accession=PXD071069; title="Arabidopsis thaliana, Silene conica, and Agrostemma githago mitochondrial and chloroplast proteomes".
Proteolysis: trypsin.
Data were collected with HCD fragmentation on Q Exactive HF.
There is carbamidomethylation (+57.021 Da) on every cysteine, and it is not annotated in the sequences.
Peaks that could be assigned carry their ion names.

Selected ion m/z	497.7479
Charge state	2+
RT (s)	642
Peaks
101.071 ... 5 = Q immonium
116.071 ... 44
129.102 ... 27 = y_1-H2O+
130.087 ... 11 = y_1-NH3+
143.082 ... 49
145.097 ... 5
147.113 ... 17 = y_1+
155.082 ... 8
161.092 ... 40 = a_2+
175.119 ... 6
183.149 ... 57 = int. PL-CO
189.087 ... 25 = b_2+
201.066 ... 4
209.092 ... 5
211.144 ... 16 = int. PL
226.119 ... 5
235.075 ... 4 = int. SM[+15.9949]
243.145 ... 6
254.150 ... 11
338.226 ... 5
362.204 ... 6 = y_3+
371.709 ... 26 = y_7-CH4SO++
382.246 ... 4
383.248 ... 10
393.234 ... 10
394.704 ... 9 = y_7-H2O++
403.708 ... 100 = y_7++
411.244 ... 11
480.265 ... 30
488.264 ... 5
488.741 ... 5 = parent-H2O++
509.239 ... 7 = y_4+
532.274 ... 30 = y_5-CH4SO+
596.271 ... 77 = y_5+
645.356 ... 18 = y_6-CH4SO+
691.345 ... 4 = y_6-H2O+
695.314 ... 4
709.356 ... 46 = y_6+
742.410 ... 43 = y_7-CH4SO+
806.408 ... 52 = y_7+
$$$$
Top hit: STPLSM[+15.9949]SQK
Confidence: firm
Elemental formula: C40H71N11O16S
Calculated mass: 993.4801 Da
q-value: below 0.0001